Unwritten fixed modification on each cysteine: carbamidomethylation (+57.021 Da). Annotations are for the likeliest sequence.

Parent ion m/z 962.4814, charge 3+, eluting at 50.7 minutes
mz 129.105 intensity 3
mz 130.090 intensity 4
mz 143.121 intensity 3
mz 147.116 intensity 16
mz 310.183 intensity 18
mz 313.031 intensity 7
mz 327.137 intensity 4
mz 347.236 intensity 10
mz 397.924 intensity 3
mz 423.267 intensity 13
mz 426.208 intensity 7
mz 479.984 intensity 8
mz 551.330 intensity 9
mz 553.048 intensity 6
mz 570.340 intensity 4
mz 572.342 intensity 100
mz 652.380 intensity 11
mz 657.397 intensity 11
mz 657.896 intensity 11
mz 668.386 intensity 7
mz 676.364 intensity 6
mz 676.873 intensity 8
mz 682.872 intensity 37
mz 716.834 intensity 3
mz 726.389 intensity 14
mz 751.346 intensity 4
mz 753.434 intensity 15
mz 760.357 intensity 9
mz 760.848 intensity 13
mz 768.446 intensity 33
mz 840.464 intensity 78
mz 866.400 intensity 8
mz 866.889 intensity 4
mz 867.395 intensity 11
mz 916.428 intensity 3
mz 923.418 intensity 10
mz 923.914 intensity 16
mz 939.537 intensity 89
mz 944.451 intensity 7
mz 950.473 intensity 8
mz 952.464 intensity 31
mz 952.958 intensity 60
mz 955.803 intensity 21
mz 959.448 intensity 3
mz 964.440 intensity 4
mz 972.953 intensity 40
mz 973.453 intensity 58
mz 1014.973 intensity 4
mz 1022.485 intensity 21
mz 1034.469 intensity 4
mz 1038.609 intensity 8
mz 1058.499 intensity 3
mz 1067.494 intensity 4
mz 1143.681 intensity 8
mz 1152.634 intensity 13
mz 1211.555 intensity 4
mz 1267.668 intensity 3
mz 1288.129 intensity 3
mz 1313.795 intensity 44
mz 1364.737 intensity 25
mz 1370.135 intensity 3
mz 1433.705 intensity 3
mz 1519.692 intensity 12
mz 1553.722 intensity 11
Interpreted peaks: 952.464 [b18^2]; 952.958 [b18^2+i]
Assignment: SGKTSLLSKLCSESPDNVVSTTGFSIK(carb)
Confidence: 0.60
Other possibilities: none of these (prob. 0.40)

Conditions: In terms of species, the sample is from Homo sapiens. Method used for fragmentation: HCD.